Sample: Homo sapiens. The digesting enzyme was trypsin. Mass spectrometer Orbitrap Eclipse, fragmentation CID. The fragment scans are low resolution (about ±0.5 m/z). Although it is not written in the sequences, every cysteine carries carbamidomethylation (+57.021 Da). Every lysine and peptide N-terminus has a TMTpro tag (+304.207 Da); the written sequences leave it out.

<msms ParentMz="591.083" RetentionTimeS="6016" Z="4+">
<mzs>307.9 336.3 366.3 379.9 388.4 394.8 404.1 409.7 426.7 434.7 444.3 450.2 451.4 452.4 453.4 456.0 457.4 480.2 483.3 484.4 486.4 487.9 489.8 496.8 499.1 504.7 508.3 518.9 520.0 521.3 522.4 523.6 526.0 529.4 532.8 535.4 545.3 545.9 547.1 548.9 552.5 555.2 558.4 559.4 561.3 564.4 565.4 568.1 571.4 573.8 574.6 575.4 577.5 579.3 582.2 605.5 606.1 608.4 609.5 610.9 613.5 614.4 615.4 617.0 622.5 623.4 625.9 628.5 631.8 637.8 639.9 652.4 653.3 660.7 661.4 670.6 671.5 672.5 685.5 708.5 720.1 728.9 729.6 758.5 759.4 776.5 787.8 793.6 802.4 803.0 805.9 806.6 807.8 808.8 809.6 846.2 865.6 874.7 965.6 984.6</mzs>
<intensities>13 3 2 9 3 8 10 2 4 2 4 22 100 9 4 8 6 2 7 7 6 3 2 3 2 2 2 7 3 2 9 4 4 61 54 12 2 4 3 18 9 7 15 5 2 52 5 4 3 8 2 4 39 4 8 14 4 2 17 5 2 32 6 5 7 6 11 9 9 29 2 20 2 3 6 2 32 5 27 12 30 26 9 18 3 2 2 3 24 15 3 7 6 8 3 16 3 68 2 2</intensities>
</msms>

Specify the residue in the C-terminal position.
Lysine [K].

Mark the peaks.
[(451.4, "y1 +K"), (614.4, "y2 +Y"), (307.9, "y2++"), (671.5, "y3 +G"), (758.5, "y4 +S"), (379.9, "y4++"), (548.9, "b4++"), (605.5, "b5++ +L"), (685.5, "b6++ +C"), (728.9, "b7++ +S"), (802.4, "b8++ +F"), (846.2, "b9++ +S"), (874.7, "b10++ +G"), (720.1, "b7-H2O++"), (452.4, "y1 isotope"), (615.4, "y2 isotope"), (672.5, "y3 isotope"), (759.4, "y4 isotope")]

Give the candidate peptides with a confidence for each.
MKVELCSFSGYK - 99%

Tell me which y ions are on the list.
y1, y2, y3 and y4.

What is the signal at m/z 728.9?
The peak at m/z 728.9 is the ion b7++, which here means the first 7 residues (MKVELCS), charge 2+.

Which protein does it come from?
Large ribosomal subunit protein eL24 (RPL24, P83731), residues 1 to 12.